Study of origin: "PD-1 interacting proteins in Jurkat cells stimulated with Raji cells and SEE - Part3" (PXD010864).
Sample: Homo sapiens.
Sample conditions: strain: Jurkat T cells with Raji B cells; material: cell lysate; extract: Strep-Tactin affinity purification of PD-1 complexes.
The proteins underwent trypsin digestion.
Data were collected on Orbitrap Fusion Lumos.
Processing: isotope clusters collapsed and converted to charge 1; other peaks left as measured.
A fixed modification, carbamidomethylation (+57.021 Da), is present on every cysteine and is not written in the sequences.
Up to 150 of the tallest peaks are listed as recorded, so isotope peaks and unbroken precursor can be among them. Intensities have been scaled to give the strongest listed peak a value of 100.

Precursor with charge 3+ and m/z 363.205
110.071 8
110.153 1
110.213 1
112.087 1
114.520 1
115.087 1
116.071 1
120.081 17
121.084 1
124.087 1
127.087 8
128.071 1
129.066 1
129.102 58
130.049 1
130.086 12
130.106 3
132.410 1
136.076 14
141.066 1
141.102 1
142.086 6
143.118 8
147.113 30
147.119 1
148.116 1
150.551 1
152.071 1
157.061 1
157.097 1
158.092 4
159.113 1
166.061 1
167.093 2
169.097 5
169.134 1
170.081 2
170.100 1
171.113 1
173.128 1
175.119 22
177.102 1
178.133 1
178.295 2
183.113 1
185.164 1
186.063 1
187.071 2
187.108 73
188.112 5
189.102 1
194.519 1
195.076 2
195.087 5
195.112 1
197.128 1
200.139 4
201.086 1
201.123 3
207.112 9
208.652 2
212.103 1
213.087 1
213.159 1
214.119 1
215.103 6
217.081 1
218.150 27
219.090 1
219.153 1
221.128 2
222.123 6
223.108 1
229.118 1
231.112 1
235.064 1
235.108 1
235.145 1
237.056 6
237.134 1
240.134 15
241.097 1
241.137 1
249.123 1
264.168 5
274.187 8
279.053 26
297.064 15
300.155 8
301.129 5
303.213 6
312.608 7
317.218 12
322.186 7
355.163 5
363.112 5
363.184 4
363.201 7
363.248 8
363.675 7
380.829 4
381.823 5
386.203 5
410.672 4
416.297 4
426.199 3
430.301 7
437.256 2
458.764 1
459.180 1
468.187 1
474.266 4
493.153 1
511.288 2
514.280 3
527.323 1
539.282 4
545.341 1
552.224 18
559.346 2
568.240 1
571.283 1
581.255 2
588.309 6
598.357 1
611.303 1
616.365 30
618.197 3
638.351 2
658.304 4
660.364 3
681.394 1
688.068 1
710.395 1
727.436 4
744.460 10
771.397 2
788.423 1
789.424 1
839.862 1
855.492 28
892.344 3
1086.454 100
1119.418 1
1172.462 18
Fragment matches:
- 147.113: y1 +K
- 218.150: y2 +A
- 317.218: y3 +V
- 159.113: y3^2
- 430.301: y4 +L
- 559.346: y5 +E
- 616.365: y6 +G
- 744.460: y7 +K
- 437.256: y8^2 +E
- 215.103: b2 +DV
- 658.304: b6
- 129.102: y1-18
- 130.086: y1-17
- 200.139: y2-18
- 201.123: y2-17
- 598.357: y6-18
- 727.436: y7-17
- 855.492: y8-18
- 187.108: a2
- 300.155: int. GEL
- 130.106: y1-18 iso1
- 148.116: y1 iso1
- 188.112: a2 iso1
- 219.153: y2 iso1
Peptide matches:
1. DVEKGELVAK (very high)
Molecular formula: C47H82N12O17
Explained intensity: 40%
Bonds covered: 8 of 9
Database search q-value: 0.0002
Protein: Retinol dehydrogenase 11 (RDH11, Q8TC12)
Residues: 74-83
Measured neutral mass: 1086.593 Da
Order taken from the database: D1-V2